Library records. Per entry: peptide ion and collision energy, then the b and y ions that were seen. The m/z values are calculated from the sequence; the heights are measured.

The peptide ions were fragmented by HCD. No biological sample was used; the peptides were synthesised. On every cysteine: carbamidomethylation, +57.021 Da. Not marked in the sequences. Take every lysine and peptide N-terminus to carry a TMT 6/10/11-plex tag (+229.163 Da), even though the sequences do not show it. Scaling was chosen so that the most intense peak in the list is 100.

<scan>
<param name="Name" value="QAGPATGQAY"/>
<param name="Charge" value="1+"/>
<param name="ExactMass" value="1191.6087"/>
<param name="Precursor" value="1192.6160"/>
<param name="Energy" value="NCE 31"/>
<mz_values>182.081 358.229 381.177 429.266 438.198 486.287 539.246 583.340 654.377 707.336 755.425 764.357 812.446 835.394 940.505 1011.542</mz_values>
<intensity_values>1 89 3 84 2 78 7 10 81 30 72 19 40 13 100 62</intensity_values>
<assignment>"y1" "b1" "y3" "b2" "y4" "b3" "y5" "b4" "b5" "y7" "b6" "y8" "b7" "y9" "b8" "b9"</assignment>
</scan>

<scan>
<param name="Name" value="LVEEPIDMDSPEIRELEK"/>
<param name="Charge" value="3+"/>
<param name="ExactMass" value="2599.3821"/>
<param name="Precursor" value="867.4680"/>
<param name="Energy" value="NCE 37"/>
<mz_values>253.163 343.254 376.276 442.323 452.277 505.318 508.819 571.365 618.402 621.866 665.382 700.408 722.896 747.445 788.416 797.461 845.930 903.546 910.545 927.479 950.998 1015.519 1025.572 1080.041 1113.064 1129.575 1156.612 1242.725 1271.639 1329.758 1358.671 1575.825 1900.989</mz_values>
<intensity_values>1 43 16 23 2 8 30 28 9 8 100 40 2 10 24 4 3 1 4 1 18 4 14 5 1 6 2 2 12 4 2 1 2</intensity_values>
<assignment>"y2++" "b1" "y1" "b2" "y5++" "y2" "y6++" "b3" "y3" "y8++" "y9++" "b4" "y10++" "y4" "y11++" "b5" "y12++" "y5" "b6" "b14++" "y14++" "y15++" "b7" "y16++" "b17++" "y17++" "b8" "y8" "b9" "y9" "b10" "y11" "y14"</assignment>
</scan>

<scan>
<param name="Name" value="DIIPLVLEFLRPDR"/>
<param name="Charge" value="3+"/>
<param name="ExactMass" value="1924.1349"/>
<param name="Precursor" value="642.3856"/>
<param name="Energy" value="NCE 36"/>
<mz_values>175.119 345.197 387.199 402.230 458.281 523.293 571.365 677.896 734.438 769.979 781.502 790.980 876.019 880.570 1045.579 1122.697 1354.784</mz_values>
<intensity_values>90 22 16 18 28 4 84 48 15 16 45 25 100 31 5 6 4</intensity_values>
<assignment>"y1" "b1" "y3" "y6++" "b2" "y8++" "b3" "y11++" "y12++" "b11++" "b5" "y13++" "b13++" "b6" "y8" "b8" "y11"</assignment>
</scan>

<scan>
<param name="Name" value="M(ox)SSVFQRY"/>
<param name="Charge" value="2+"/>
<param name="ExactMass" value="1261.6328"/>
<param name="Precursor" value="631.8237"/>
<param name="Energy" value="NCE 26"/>
<mz_values>541.287 650.338 797.406 799.410 886.442</mz_values>
<intensity_values>100 67 67 67 67</intensity_values>
<assignment>"b7++" "b4" "b5" "y6" "y7"</assignment>
</scan>

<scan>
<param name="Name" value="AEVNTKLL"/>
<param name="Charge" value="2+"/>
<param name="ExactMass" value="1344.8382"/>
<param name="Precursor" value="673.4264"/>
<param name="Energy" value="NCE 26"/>
<mz_values>301.207 430.250 458.805 529.318 551.337 602.444 607.879 643.361 703.492 744.409 817.534 916.603 1045.646</mz_values>
<intensity_values>19 26 2 16 59 6 100 8 6 5 12 12 10</intensity_values>
<assignment>"b1" "b2" "y6++" "b3" "b6++" "y3" "b7++" "b4" "y4" "b5" "y5" "y6" "y7"</assignment>
</scan>

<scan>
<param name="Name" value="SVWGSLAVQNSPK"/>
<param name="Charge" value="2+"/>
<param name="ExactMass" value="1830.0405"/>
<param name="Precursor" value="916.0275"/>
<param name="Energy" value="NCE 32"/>
<mz_values>317.202 376.276 416.271 473.328 560.361 602.350 659.371 674.403 708.396 746.403 802.462 859.488 901.530 930.525 972.568 1029.593 1085.652 1157.652 1172.684 1229.705 1271.695 1358.727 1415.784 1455.779 1514.853</mz_values>
<intensity_values>34 12 52 100 33 32 18 30 3 31 42 34 35 52 31 41 11 20 11 31 19 25 28 1 7</intensity_values>
<assignment>"b1" "y1" "b2" "y2" "y3" "b3" "b4" "y4" "y11++" "b5" "y5" "b6" "y6" "b7" "y7" "b8" "y8" "b9" "y9" "y10" "b10" "b11" "y11" "b12" "y12"</assignment>
</scan>